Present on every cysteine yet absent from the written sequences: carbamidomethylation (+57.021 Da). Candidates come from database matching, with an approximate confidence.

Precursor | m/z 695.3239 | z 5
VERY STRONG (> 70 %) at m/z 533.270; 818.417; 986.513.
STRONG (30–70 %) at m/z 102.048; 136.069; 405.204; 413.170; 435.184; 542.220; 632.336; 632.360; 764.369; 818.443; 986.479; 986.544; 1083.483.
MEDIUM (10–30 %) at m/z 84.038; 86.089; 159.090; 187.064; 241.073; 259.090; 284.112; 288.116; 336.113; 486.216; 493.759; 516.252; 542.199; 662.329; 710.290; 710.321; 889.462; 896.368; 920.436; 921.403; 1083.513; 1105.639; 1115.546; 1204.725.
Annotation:
405.204,y3 +TER
533.270,y4 +Q
632.336,y5 +V
818.417,y6 +W
889.462,y7 +A
986.513,y8 +P
493.759,y8(2+)
1115.546,y9 +E
764.369,y13(2+)
336.113,b3 +DGY
435.184,b4 +V
1083.483,b9
516.252,y4-17
413.170,internal EPGE
159.090,immonium W
Candidate: DGYVQVEEYIADLYSAEPGEEEPAWVQTER
Assignment confidence: 90%
Other possibilities: none in contention
Formula: C154H222N36O56
Calculated monoisotopic mass: 3471.5630 Da
Precursor mass error: +5.8 ppm
Intensity explained: 48%
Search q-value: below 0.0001
From protein: Reticulocalbin-3 (RCN3, Q96D15)
Position in protein: 217-246
Organism: Homo sapiens
Observed mass: 3471.583 Da
Order taken from the database: D1-Y3, Q5-Y9, I10-E17, P18-E21, T28-R30

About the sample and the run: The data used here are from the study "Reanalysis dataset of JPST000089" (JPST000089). Organism: Homo sapiens. Fibroblast protein digest analysed without prefractionation on a 2 m monolithic silica C18 capillary column, TripleTOF 5600; searched with ProteinPilot, X!Tandem and Comet against UniProt/Swiss-Prot human, 1% FDR by target-decoy. Digestion protease: trypsin. Instrument of acquisition: TripleTOF 5600.